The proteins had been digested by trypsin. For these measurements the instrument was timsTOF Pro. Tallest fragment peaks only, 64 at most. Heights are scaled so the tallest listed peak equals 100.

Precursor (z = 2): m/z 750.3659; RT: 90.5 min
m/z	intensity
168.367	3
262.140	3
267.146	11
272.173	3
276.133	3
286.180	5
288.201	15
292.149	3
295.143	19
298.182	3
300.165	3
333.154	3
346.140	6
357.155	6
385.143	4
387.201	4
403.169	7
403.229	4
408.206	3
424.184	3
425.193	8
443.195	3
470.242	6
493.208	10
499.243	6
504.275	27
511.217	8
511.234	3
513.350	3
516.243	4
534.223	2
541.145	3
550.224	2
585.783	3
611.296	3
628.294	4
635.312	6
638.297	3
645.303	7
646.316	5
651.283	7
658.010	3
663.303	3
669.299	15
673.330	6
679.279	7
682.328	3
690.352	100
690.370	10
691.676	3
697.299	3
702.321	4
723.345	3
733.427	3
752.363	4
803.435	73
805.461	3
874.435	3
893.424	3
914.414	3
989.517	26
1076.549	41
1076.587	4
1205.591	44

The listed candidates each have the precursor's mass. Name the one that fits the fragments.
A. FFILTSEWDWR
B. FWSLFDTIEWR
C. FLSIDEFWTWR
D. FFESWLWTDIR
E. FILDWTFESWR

Final answer: D, FFESWLWTDIR. Matching b and y ions: 2 for A, 0 for B, 0 for C, 12 for D and 0 for E.

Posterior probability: 0.99
Peak assignments: 690.35 = y5, 803.44 = y6, 1205.59 = y9, 1076.55 = y8, 504.28 = y4, 989.52 = y7, 295.14 = b2, 288.20 = y2, 669.30 = a5, 267.15 = a2, 493.21 = b4-H2O, 511.22 = b4, 679.28 = b5-H2O, 673.33 = y5-NH3, 387.20 = SWL internal, 403.23 = y3, 516.24 = ESWL internal, 424.18 = b3, 697.30 = b5, 550.22 = FESW internal